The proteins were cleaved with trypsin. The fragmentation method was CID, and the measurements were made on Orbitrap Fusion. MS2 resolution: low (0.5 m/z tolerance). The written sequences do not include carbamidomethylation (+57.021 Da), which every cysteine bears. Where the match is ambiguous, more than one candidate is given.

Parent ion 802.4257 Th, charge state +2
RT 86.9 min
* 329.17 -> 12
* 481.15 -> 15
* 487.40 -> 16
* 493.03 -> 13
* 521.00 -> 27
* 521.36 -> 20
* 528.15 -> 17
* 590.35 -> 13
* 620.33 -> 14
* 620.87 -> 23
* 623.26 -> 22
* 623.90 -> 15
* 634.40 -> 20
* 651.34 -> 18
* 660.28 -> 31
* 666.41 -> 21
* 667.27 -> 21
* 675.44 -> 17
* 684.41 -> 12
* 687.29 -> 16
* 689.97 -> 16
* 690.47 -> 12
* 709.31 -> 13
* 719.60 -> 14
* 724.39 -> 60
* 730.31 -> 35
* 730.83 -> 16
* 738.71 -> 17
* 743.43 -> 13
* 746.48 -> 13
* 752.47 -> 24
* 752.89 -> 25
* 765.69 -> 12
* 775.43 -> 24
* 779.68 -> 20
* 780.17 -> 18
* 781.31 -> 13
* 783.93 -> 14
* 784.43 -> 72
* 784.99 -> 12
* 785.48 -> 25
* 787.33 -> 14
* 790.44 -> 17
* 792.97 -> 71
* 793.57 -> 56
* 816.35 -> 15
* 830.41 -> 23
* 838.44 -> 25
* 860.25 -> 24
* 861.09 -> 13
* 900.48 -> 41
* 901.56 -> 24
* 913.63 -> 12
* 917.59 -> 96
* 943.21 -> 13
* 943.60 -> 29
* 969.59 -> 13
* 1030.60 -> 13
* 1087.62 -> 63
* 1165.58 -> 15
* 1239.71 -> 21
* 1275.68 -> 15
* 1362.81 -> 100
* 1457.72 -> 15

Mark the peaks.
487.40 y4
830.41 y7 +DID
917.59 y8 +S
1030.60 y9 +I
1087.62 y10 +G
1275.68 y12 +ST
1362.81 y13 +S
329.17 b3 +IQS
687.29 b7
1457.72 b14
900.48 y8-NH3
792.97 precursor-H2O^2+
901.56 y8-NH3 M+1

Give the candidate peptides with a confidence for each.
IQSSTGISDIDQLVK
Match probability: 99%